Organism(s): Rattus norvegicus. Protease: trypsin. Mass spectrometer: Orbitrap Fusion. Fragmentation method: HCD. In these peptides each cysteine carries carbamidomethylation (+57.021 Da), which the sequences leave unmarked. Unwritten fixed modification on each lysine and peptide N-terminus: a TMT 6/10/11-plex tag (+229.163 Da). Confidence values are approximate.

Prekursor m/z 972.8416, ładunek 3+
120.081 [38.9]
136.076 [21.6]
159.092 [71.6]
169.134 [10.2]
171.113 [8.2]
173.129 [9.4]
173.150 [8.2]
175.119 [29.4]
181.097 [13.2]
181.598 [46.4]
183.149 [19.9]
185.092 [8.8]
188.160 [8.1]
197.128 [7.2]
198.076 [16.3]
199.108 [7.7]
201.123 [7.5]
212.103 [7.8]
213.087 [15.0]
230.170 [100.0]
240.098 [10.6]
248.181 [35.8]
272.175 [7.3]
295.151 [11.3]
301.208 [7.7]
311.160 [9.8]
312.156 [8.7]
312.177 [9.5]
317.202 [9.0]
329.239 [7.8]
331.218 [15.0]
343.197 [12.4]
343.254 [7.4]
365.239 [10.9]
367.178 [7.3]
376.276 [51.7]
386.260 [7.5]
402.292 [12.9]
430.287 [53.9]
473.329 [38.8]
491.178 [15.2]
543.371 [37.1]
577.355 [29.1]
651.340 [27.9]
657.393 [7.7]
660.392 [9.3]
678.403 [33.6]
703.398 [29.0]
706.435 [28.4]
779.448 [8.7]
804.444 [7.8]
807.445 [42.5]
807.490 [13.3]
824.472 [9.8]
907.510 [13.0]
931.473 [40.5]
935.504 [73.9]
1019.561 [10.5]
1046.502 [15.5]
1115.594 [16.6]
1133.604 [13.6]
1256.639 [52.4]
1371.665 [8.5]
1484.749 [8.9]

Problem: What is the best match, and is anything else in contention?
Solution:
- TVFTEQPTWIIDPIDGTTNFVHR, probability 99%

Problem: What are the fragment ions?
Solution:
- 175.119: y1
- 312.177: y2
- 931.473: y8
- 1046.502: y9
- 1256.639: y11
- 1371.665: y12
- 1484.749: y13
- 331.218: b1
- 430.287: b2
- 577.355: b3
- 678.403: b4
- 807.445: b5
- 935.504: b6
- 1133.604: b8
- 295.151: y2-NH3
- 660.392: b4-H2O
- 1115.594: b8-H2O
- 402.292: a2
- 779.448: a5
- 907.510: a6
- 171.113: internal PT-CO
- 181.097: internal PT-H2O
- 185.092: internal DP-CO
- 199.108: internal PT
- 213.087: internal DP
- 120.081: imm(F)
- 159.092: imm(W)
- 230.170: whole tag